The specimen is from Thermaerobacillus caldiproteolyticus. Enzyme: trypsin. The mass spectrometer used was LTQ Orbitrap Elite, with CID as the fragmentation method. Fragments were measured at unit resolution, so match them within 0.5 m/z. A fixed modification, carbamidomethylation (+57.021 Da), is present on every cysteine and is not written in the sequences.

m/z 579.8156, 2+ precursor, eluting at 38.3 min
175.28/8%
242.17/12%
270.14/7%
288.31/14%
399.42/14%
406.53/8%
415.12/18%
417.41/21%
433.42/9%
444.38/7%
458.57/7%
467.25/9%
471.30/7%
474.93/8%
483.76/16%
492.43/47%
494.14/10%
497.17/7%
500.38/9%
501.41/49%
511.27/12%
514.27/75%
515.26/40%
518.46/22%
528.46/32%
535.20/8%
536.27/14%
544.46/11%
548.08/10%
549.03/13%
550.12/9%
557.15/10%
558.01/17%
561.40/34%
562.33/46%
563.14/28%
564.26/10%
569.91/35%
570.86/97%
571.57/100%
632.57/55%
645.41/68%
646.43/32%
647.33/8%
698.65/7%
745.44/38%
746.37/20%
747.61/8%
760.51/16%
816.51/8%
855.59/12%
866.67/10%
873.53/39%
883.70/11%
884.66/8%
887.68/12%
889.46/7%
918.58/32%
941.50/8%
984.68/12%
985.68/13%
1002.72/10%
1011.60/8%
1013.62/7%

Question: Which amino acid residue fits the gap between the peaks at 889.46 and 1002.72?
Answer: Delta = 113.26; match: leucine or isoleucine (L/I) (residue mass 113.08).

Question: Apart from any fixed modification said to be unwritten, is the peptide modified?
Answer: Modifications to report: none.

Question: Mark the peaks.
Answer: {"y1": 175.28, "y6": 645.41, "y7": 760.51, "y8": 889.46, "y9": 1002.72, "b2": 270.14, "b3": 399.42, "b4": 514.27, "b6": 698.65, "b9": 984.68, "y4-NH3": 444.38, "b4-NH3": 497.17, "a2": 242.17, "p-H2O²⁺": 570.86, "y6 iso1": 646.43}

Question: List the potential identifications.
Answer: RIEDALNATR - firm

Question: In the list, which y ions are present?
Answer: y1, y6, y7, y8 and y9.

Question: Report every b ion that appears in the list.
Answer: b2, b3, b4, b6 and b9.